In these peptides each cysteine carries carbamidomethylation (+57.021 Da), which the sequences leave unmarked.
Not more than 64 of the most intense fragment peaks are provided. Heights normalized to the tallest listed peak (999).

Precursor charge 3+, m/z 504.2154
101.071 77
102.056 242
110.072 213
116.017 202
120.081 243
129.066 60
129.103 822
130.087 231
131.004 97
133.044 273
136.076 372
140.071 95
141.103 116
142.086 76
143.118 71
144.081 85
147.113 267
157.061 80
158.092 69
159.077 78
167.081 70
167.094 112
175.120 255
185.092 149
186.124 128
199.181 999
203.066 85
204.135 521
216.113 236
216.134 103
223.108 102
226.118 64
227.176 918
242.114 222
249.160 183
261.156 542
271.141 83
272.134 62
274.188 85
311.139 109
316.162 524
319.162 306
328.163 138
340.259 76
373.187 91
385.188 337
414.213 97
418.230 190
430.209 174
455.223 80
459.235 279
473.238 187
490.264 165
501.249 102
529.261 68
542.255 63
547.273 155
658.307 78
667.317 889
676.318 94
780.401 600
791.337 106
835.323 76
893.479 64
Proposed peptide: KGTGECSDEEVDGK
Match probability: 0.99
Precursor error: -0.6 ppm | Explained intensity: 28% | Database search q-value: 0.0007 | Protein match: Myosin-9 (PAL_GLEAN10015410, L5KG11) | Protein's organism: Pteropus alecto | Measured neutral mass: 1509.624 Da | Order not shown by the fragments: K1-G2, T3-E5, C6-S7
Fragment ions:
102.056: imm. E
129.103: y1-H2O
130.087: y1-NH3
133.044: imm. C(cam)
147.113: y1
186.124: b2
204.135: y2
319.162: y3
418.230: y4
455.223: b5-H2O
473.238: b5
529.261: y5-H2O
547.273: y5
658.307: y6-H2O
676.318: y6
791.337: y7
835.323: b8

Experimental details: The origin of the sample is Pteropus alecto. The study asks whether bat cells use antiviral RNA interference and how Dicer and pattern-recognition receptors such as RIG-I engage viral double-stranded RNA. Bat kidney cells (PaKi) were infected with Sindbis virus, and dsRNA-bound proteins were pulled down with the J2 anti-dsRNA antibody or control IgG, in triplicate, for proteomic comparison. Sample conditions: strain: PaKi (bat kidney cell line); material: cell lysate immunoprecipitate; treatment: Sindbis virus (SINV-GFP) infection; dose: MOI 0.5; time: 24 h post infection; extract: IgG control pull-down. Peptides were produced with trypsin as the protease. Measured on Q Exactive HF (HCD).